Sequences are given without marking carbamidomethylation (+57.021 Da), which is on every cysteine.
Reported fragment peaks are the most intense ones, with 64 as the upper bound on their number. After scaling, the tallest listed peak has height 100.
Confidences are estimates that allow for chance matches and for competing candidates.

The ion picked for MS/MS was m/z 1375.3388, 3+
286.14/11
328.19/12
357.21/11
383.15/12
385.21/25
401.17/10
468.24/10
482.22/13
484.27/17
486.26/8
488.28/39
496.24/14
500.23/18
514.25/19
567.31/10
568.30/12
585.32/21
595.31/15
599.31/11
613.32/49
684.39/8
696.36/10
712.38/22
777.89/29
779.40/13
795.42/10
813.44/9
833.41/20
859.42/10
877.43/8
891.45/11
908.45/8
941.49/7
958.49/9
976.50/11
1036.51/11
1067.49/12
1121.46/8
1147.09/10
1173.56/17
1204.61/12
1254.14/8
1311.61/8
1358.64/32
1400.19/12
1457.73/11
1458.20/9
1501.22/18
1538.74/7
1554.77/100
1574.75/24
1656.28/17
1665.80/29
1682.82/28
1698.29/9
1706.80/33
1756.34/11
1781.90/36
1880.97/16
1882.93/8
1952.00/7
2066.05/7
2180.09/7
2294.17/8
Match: VEVGDLVTYFSDYEVDLNNAVVQPVGQHQEYQPFPK - very high, 99%
Modified residues: none
Monoisotopic mass: 4122.9851 Da
Intensity explained: 81%
Bonds covered: 26 of 35
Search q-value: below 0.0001
Protein: Uncharacterized protein (A0A7M7G0T6)
Position in protein: 464-499
Precursor neutral mass: 4122.995 Da
Order not fixed by the main ion series: V1-V3, S11-D12, Y13-E14, G26-Q27, Y31-Q32, P33-K36
Ion assignments:
int(EVG) 286.14
b3 328.19
a4 357.21
b4 385.21
int(EVGD) 401.17
b5-18 482.22
y4 488.28
b5 500.23
a6 585.32
b6-18 595.31
y5-17 599.31
b6 613.32
a7 684.39
b7 712.38
y13(2+) 777.89
y6 779.40
b8-18 795.42
b8 813.44
y14-17(2+) 833.41
y15(2+) 891.45
y7 908.45
b9-18 958.49
b9 976.50
y8 1036.51
y20(2+) 1147.09
y9 1173.56
y21(2+) 1204.61
y22(2+) 1254.14
y11 1358.64
y24(2+) 1400.19
y12 1457.73
y26(2+) 1501.22
y13 1554.77
y27(2+) 1574.75
y28(2+) 1656.28
y14-17 1665.80
y14 1682.82
y29-17(2+) 1698.29
y29(2+) 1706.80
y30(2+) 1756.34
y15 1781.90
y16 1880.97
y17 1952.00
y18 2066.05
y19 2180.09

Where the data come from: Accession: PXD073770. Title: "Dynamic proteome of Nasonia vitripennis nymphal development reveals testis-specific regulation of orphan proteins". Species of origin: Nasonia vitripennis. Enzyme: trypsin. Instrument of acquisition: Q Exactive HF.